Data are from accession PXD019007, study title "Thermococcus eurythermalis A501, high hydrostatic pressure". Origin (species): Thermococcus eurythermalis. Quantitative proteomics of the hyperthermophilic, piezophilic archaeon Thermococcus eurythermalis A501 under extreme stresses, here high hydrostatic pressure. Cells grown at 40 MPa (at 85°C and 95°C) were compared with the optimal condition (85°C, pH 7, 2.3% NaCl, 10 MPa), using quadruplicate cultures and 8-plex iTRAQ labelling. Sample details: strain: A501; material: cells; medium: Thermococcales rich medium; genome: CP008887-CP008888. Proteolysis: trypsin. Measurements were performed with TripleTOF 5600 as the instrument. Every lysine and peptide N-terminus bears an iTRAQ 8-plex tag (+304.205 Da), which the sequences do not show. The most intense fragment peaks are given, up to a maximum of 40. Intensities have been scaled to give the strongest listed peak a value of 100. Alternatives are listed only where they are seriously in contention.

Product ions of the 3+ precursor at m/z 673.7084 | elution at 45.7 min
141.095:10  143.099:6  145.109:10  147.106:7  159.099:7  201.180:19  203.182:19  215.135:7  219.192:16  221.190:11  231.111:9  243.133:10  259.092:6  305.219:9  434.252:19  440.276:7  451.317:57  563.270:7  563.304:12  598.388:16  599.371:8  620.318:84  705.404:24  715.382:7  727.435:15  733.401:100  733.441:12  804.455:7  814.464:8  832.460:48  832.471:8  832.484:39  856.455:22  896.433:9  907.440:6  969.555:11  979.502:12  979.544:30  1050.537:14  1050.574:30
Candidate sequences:
1. EEGIVFAIEEFK (almost certain, 99%)
Error: -7.5 ppm
Share of listed intensity explained: 61%
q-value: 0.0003
Taxon: Thermococcus eurythermalis
Stretches of unproven order: none
Fragment assignments:
y1	451.317
y2	598.388
y3	727.435
y4	856.455
y5	969.555
b1	434.252
b2	563.304
b3	620.318
b4	733.401
b5	832.471
b6	979.544
b7	1050.574
b4-H2O	715.382
b5-H2O	814.464
a4	705.404
int(IE)	243.133
int(EE)	259.092